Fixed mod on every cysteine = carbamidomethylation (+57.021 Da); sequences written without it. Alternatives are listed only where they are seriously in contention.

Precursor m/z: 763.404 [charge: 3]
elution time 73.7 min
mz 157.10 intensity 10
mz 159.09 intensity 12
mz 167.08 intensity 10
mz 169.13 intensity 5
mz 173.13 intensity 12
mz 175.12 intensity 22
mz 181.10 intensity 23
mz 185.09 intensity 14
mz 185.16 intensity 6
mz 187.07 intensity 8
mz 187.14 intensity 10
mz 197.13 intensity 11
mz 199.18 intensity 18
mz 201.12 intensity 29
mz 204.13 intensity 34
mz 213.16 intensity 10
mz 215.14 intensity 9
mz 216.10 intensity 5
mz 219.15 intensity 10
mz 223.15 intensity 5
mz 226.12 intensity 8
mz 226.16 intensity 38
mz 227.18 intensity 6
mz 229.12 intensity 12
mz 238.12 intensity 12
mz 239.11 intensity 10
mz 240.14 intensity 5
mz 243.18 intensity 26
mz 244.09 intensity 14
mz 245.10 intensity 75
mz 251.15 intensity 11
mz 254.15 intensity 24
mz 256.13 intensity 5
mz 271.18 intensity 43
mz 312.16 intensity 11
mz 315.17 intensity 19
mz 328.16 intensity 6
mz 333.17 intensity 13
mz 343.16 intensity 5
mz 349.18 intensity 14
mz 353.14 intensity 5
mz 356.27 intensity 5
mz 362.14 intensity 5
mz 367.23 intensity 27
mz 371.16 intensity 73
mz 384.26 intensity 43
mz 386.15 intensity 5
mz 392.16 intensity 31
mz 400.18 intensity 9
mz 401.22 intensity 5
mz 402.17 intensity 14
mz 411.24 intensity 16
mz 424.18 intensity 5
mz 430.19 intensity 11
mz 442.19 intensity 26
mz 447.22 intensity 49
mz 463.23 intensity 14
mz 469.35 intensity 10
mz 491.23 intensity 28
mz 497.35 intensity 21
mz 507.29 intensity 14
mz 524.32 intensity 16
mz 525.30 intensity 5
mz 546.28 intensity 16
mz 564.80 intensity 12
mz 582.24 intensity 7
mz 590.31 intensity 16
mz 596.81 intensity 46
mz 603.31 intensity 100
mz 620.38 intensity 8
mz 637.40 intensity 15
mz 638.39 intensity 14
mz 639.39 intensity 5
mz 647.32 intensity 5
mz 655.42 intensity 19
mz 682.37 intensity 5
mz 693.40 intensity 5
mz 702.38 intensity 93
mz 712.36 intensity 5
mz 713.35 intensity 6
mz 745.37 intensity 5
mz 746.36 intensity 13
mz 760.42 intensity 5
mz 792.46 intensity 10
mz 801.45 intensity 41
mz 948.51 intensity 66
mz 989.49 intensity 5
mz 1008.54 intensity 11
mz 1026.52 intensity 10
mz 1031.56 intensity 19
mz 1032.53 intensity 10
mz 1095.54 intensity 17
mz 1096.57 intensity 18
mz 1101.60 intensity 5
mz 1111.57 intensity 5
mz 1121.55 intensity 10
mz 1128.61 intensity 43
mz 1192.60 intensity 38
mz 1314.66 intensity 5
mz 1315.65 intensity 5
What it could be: {"K[+43.0058]VIISAPSADAPM[+15.9949]FVVGVNEGK": "85%"}
Molecular formula: C101H166N26O32S; Theoretical neutral mass: 2287.1882 Da; Intensity explained: 72%; Source protein: Glyceraldehyde-3-phosphate dehydrogenase (DPMN_123012, A0A9D4GTI0); Measured neutral mass: 2287.190 Da; Order not shown by the fragments: K1-V2, S5-A6, P7-A11, G21-K22
Assignments:
y6: 603.31
y7: 702.38
internal-PM[+15.9949]: 245.10
internal-PSAD: 371.16
y9: 948.51
y4: 447.22
y11(2+): 596.81
b2: 271.18
b3: 384.26
y11-CH4SO: 1128.61
y8: 801.45
y11: 1192.60
y2: 204.13
internal-PM[+15.9949]F: 392.16
internal-IS: 201.12
internal-PM[+15.9949]FV: 491.23
b3-NH3: 367.23
internal-PSADA: 442.19
a2: 243.18
b2-NH3: 254.15
b4: 497.35
y3-H2O: 315.17
b6: 655.42
y10-CH4SO: 1031.56
internal-II-CO: 199.18
y10: 1095.54
y5: 546.28
b6-H2O: 637.40
internal-NE: 244.09
internal-PS: 185.09
y3: 333.17
internal-IS-CO: 173.13
internal-SAP-H2O: 238.12
y11-CH4SO(2+): 564.80
b10-NH3: 1008.54
y4-NH3: 430.19
internal-VI: 213.16
internal-PS-H2O: 167.08
a4: 469.35
internal-VG: 157.10
internal-GVNE: 400.18
internal-AD: 187.07
internal-VI-CO: 185.16
internal-II: 227.18
internal-NE-CO: 216.10
internal-SAP: 256.13
internal-PM[+15.9949]FVVG: 647.32
a3: 356.27
internal-VNE: 343.16

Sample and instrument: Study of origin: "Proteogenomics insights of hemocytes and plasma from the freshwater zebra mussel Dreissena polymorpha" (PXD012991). This one is from Dreissena polymorpha. enzyme=trypsin. The instrument in this experiment was Q Exactive.